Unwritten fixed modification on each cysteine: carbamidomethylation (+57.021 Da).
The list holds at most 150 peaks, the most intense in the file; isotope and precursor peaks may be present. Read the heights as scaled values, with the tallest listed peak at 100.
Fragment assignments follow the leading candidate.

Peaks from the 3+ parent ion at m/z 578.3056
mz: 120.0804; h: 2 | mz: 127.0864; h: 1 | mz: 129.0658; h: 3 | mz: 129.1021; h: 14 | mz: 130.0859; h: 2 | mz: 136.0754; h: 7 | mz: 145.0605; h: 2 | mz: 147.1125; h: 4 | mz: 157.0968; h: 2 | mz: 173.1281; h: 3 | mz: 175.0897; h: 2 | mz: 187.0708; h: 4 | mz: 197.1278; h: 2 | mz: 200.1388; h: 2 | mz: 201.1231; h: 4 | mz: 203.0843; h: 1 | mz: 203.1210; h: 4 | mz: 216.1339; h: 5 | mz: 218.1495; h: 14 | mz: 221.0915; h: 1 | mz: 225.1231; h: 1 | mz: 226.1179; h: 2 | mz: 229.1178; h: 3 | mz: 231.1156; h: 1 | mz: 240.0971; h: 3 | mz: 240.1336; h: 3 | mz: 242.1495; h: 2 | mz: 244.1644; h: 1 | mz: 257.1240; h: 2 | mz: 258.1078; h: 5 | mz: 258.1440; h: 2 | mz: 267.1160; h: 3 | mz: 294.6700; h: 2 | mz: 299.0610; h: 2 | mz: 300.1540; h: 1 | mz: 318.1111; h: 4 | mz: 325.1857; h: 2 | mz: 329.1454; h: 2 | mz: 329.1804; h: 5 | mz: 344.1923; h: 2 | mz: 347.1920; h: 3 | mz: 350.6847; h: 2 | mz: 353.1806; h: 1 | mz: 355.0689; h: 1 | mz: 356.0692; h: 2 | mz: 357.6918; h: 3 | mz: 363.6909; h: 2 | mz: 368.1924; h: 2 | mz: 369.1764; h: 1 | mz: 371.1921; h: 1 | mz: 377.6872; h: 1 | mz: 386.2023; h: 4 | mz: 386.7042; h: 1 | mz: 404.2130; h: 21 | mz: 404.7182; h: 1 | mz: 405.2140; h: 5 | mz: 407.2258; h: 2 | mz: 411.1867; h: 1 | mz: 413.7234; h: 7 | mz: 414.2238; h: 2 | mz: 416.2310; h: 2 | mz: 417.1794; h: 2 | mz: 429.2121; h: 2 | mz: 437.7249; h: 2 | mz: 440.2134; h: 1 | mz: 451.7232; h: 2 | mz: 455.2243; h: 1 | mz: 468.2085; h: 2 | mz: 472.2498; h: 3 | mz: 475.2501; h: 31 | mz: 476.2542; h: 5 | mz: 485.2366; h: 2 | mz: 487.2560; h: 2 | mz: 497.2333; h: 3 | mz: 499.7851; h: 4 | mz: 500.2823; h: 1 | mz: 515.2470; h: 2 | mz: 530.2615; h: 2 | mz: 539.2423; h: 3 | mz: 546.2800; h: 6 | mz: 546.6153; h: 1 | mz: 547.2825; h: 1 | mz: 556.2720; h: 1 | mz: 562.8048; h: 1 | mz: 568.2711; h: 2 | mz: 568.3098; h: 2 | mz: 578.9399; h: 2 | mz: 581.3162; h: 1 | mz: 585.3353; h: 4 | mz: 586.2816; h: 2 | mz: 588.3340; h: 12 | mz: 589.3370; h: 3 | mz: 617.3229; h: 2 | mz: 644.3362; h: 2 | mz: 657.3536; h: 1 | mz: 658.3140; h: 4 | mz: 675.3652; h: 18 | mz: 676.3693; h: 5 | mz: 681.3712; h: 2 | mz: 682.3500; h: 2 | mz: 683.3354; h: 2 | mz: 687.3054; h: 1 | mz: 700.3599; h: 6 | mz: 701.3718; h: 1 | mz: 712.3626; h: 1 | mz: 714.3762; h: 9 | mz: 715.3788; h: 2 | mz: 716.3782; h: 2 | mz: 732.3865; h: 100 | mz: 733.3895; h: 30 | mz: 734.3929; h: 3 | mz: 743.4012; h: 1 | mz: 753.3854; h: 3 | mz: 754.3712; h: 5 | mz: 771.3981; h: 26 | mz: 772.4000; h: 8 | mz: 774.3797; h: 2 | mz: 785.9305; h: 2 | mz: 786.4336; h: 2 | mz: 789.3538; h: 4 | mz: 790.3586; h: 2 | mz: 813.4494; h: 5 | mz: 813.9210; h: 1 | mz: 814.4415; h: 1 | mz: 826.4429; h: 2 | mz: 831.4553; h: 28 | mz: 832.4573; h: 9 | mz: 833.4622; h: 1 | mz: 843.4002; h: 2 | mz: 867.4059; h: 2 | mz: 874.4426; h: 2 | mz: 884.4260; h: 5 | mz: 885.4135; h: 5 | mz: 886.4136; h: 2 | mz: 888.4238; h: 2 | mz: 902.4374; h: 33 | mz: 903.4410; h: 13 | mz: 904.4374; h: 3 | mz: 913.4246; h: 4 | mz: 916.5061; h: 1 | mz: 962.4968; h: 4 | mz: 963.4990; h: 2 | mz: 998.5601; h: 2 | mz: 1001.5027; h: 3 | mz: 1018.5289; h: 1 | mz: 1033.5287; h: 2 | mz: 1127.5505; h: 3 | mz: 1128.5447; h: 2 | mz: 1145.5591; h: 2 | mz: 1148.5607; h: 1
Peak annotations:
732.3865,y8
902.4374,b8
475.2501,y5
733.3895,y8 isotope
831.4553,y9
771.3981,b7
404.2130,y4
675.3652,y7
129.1021,y1-H2O
218.1495,y2
903.4410,b8 isotope
588.3340,y6
714.3762,y8-H2O
832.4573,y9 isotope
772.4000,b7 isotope
700.3599,b6
885.4135,b8-NH3
405.2140,y4 isotope
676.3693,y7 isotope
258.1078,int AGE
754.3712,b7-NH3
476.2542,y5 isotope
813.4494,y9-H2O
884.4260,b8-H2O
329.1804,y3-H2O
216.1339,b2
201.1231,y2-NH3
147.1125,y1
386.2023,b7 2+
203.1210,int MV-CO
318.1111,int DAM
962.4968,y10
187.0708,int DA
585.3353,b5
1001.5027,b9
734.3929,y8 2nd isotope
589.3370,y6 isotope
240.1336,int GSL-H2O
472.2498,b4
753.3854,b7-H2O
1127.5505,b11-H2O
240.0971,int AGE-H2O
904.4374,b8 2nd isotope
347.1920,y3
129.0658,int AG
229.1178,int ID
357.6918,y8-H2O 2+
175.0897,int AM-CO
451.7232,b8 2+
350.6847,b6 2+
329.1454,int AGEA
200.1388,y2-H2O
1145.5591,b11
715.3788,y8-H2O isotope
157.0968,int VG
242.1495,int QI
874.4426,a8
344.1923,b3
294.6700,y6 2+
407.2258,y9-H2O 2+
258.1440,int GSL
257.1240,int QQ
130.0859,y1-NH3
963.4990,y10 isotope
485.2366,int QQID
568.3098,b5-NH3
417.1794,int DAMV
683.3354,b6-NH3
1033.5287,y11
682.3500,b6-H2O
886.4136,b8-NH3 isotope
145.0605,int GS
416.2310,y9 2+
1128.5447,b11-H2O isotope
743.4012,a7
386.7042,b7 2+ isotope
377.6872,b7-NH3 2+
455.2243,b4-NH3
657.3536,y7-H2O
1148.5607,y12
203.0843,int AM
300.1540,int IDA
371.1921,int LAGE
231.1156,int MV
833.4622,y9 2nd isotope
Candidates:
1. SKQQIDAMVGSLAGEAK, probability 0.99
Elemental formula: C72H125N21O26S | Error: +7.2 ppm | Intensity explained: 81% | Backbone bonds with an ion: 15 of 16 | Protein's organism: Homo sapiens | Observed mass: 1731.895 Da

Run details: The material is from Homo sapiens. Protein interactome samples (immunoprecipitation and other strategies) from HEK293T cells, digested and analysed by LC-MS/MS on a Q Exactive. enzyme=trypsin. These are HCD spectra.